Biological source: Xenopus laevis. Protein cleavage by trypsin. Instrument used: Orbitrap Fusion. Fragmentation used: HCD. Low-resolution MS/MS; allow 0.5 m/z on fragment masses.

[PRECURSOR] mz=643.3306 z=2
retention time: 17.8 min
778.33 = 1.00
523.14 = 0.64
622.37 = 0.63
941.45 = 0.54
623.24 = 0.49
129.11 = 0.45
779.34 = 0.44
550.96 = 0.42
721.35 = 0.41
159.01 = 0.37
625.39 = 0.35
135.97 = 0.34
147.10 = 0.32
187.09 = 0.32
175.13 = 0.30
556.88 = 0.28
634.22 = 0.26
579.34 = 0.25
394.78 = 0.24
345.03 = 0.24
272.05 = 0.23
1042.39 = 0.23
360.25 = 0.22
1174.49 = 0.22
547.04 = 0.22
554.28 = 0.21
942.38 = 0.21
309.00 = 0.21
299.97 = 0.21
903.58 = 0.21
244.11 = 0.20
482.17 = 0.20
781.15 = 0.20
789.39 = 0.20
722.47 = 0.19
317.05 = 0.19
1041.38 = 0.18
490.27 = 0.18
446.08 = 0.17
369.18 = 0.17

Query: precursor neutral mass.
Taking the proton mass 1.00728 off the m/z and then multiplying by 2 gives 1284.647 Da.

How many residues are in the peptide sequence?
It contains 12 residues.

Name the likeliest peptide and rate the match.
GEGTYGVVYKGR (99%)

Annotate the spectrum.
y1 (175.13), y3 (360.25), y4 (523.14), y5 (622.37), y6 (721.35), y7 (778.33), y8 (941.45), y9 (1042.39), b2 (187.09), b3 (244.11), b4 (345.03), b5-H2O (490.27), b6-H2O (547.04), a2 (159.01), a4 (317.05), prec-H2O(2+) (634.22), Y immonium (135.97), y6 13C (722.47), y7 13C (779.34), y8 13C (942.38)

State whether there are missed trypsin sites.
The missed-cleavage count is 1, with no cut after K10.